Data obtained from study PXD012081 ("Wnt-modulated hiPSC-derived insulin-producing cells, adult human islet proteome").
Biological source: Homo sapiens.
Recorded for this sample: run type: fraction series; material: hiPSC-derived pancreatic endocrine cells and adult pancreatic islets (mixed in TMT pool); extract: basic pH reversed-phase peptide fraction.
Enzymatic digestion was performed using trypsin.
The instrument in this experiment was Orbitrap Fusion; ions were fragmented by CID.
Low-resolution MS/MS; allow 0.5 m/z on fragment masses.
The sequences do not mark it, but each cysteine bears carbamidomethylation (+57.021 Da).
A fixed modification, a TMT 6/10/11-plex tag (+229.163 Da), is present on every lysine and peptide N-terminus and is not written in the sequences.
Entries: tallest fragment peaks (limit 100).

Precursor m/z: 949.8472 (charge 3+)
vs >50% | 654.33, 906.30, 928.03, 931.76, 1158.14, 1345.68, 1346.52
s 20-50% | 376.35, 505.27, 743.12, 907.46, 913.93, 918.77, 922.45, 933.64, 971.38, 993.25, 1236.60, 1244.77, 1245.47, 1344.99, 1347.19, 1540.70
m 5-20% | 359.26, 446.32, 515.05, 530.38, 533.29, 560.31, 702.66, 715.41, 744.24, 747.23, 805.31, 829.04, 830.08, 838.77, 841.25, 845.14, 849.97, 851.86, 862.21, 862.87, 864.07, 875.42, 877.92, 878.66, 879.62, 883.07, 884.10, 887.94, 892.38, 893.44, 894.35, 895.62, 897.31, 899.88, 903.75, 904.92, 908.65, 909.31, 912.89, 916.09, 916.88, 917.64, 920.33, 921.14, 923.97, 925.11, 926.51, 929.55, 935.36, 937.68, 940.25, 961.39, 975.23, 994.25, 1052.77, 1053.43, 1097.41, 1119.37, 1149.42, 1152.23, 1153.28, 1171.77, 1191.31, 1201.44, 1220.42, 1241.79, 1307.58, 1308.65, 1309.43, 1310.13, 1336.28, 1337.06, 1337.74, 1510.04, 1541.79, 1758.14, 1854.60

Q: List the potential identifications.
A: ESSPLYSPTFSDSTSAVKEK
Match confidence: firm, 99%

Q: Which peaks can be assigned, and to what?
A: [(359.26, "b1"), (376.35, "y1"), (446.32, "b2"), (505.27, "y2"), (533.29, "b3"), (654.33, "y8^2"), (829.04, "y11^2"), (879.62, "y12^2"), (906.30, "b6"), (907.46, "b6+i"), (928.03, "y13^2"), (971.38, "y14^2"), (993.25, "b17^2 or b7"), (1053.43, "y15^2"), (1158.14, "y17^2"), (1236.60, "b19^2"), (1244.77, "y19^2"), (1307.58, "y8"), (1308.65, "y8+i"), (1540.70, "b12"), (1541.79, "b12+i"), (1758.14, "y12")]

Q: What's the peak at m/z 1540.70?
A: The ion b12 accounts for m/z 1540.70: the first 12 residues (ESSPLYSPTFSD), charge 1+.

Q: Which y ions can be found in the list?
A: y1, y2, y8, y11, y12, y13, y14, y15, y17 and y19.

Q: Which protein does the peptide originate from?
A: Microtubule-associated protein 1B (MAP1B, P46821), residues 1791 to 1810.